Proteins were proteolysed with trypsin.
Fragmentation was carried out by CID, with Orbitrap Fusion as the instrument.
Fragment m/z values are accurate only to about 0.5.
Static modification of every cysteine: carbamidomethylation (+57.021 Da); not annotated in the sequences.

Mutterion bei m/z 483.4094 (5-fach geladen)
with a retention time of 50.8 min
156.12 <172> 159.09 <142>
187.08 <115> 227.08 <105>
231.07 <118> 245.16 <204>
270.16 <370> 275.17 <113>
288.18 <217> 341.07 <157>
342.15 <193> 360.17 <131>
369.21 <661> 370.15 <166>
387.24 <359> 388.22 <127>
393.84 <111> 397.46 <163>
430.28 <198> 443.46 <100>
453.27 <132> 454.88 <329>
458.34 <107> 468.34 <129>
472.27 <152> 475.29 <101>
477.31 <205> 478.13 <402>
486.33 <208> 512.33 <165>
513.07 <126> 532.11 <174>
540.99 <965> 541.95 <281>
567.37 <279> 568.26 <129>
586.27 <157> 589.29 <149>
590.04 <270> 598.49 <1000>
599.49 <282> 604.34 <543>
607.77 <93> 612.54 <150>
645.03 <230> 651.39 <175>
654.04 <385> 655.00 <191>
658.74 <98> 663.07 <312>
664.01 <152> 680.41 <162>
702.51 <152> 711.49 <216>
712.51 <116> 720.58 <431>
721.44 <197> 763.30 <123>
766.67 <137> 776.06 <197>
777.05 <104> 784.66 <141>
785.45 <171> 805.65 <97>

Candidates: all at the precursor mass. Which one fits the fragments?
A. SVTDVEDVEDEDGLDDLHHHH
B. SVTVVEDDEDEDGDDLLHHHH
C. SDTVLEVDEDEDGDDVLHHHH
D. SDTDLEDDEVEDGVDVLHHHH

Answer: B
Counting the matched b and y ions gives 16 for A, 20 for B, 9 for C and 8 for D.

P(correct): 0.99
Identified fragments: y(1) at 156.12 | y(3) at 430.28 | y(4) at 567.37 | y(5) at 680.41 | y(7)²⁺ at 454.88 | y(9)²⁺ at 540.99 | y(10)²⁺ at 598.49 | y(11)²⁺ at 663.07 | y(12)²⁺ at 720.58 | b(2) at 187.08 | b(3) at 288.18 | b(4) at 387.24 | b(5) at 486.33 | y(2)-H2O at 275.17 | b(3)-H2O at 270.16 | b(4)-H2O at 369.21 | b(5)-H2O at 468.34 | a(2) at 159.09 | a(5) at 458.34 | b(4)-H2O iso1 at 370.15 | b(4) iso1 at 388.22 | y(4) iso1 at 568.26